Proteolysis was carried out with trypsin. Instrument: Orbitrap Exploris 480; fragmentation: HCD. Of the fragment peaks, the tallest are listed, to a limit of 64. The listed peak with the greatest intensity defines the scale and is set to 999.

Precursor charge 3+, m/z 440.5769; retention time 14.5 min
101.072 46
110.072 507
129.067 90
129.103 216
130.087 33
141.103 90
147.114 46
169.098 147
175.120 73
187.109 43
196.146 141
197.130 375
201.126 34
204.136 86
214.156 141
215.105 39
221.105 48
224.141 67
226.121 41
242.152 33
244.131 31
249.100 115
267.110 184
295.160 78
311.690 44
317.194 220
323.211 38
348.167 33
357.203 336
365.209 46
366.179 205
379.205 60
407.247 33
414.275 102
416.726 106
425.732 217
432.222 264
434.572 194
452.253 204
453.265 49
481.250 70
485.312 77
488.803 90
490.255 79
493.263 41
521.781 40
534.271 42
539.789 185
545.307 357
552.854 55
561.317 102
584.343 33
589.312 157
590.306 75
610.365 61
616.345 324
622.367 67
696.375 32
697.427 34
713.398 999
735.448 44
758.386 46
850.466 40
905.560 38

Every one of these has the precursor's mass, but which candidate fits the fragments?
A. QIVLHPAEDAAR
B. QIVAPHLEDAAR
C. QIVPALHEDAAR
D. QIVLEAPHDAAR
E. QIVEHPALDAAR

E, sequence QIVEHPALDAAR.

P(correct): 99%
Interpreted peaks:
  101.072 a1
  110.072 immonium H
  141.103 int PA-28
  169.098 int PA
  175.120 y1
  214.156 a2
  224.141 b2-18
  242.152 b2
  249.100 int EH-18
  267.110 int EH
  295.160 b5-18^2+
  317.194 y3
  323.211 b3-18
  348.167 int VEH-18
  357.203 y7^2+
  366.179 int VEH
  379.205 b7-18^2+
  416.726 y8-18^2+
  425.732 y8^2+
  432.222 y4
  434.572 precursor-18^3+
  452.253 b4-18
  481.250 y9-18^2+
  490.255 y9^2+
  493.263 b9-18^2+
  539.789 y10^2+
  545.307 y5
  589.312 b5-18
  616.345 y6
  696.375 y7-17
  713.398 y7
  758.386 b7-17
  850.466 y8